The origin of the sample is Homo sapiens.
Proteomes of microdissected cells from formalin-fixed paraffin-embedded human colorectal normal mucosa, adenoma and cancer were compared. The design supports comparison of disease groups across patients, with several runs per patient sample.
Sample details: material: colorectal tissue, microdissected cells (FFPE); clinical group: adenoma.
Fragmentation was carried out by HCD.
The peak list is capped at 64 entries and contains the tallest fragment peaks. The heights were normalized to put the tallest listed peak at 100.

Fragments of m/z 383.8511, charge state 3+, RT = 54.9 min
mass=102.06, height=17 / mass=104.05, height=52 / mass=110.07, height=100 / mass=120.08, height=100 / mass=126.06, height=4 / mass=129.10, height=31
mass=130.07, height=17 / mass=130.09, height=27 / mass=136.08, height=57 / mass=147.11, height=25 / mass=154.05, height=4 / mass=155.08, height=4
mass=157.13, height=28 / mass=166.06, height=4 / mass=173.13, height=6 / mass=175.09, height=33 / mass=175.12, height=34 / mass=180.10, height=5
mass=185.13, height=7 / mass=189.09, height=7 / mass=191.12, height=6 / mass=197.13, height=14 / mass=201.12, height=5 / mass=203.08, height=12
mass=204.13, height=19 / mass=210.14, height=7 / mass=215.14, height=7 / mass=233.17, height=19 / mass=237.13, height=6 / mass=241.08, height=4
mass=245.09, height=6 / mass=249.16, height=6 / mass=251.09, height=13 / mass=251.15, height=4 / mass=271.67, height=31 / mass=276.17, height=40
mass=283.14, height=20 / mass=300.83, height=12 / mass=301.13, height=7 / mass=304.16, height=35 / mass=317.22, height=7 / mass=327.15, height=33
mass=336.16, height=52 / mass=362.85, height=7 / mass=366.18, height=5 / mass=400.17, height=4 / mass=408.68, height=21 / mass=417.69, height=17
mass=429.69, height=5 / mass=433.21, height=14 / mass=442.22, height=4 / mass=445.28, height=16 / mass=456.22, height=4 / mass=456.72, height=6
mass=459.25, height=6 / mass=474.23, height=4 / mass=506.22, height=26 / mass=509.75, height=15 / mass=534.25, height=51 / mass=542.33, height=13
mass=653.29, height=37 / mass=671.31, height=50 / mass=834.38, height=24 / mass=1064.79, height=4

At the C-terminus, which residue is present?
Arginine [R].

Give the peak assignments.
102.06: immonium E
104.05: immonium M
110.07: immonium H
136.08: immonium Y
157.13: int(AL-CO)
175.09: a(2)
175.12: y(1)
185.13: int(AL)
203.08: b(2)
301.13: int(YH)
304.16: y(2)
327.15: y(5)-H2O(2+)
336.16: y(5)(2+)
408.68: y(6)-H2O(2+)
417.69: y(6)(2+)
433.21: y(3)
474.23: y(7)(2+)
509.75: y(8)(2+)
534.25: y(4)
671.31: y(5)
834.38: y(6)

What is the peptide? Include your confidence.
MALYHTEER (prob. 0.99)